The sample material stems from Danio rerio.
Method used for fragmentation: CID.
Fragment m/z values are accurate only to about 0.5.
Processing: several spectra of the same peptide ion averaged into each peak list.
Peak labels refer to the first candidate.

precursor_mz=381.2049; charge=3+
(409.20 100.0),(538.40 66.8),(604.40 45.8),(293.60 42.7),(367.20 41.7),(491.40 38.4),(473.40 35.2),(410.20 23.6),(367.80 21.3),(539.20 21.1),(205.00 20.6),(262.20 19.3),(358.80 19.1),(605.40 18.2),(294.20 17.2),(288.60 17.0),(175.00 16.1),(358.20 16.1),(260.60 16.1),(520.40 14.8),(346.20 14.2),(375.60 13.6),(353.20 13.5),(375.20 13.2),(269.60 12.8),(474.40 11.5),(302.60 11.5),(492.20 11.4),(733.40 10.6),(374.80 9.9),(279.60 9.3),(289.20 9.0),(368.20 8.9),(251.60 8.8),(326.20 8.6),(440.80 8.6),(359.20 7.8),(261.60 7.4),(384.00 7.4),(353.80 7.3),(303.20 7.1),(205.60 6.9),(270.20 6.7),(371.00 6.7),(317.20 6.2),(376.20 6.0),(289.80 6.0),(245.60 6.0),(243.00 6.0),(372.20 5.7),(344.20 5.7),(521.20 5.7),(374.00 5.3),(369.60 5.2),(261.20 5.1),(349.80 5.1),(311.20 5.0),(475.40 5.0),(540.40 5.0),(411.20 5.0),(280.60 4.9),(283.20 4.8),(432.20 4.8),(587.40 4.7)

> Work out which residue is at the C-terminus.
Arginine, written R.

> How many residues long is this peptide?
9 amino acid residues.

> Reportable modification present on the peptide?
Modifications to report: none.

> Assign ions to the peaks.
175.00: y1, 262.20: y2, 269.60: y4²⁺, 302.60: b5²⁺, 326.20: y5²⁺, 367.20: b6²⁺, 375.60: prec-H2O³⁺, 409.20: y3, 410.20: y3+i, 440.80: b7²⁺, 491.40: b4, 492.20: b4+i, 538.40: y4, 604.40: b5, 605.40: b5+i, 733.40: b6

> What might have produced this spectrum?
- KNFTLEFSR	99%

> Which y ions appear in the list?
y1, y2, y3, y4 and y5.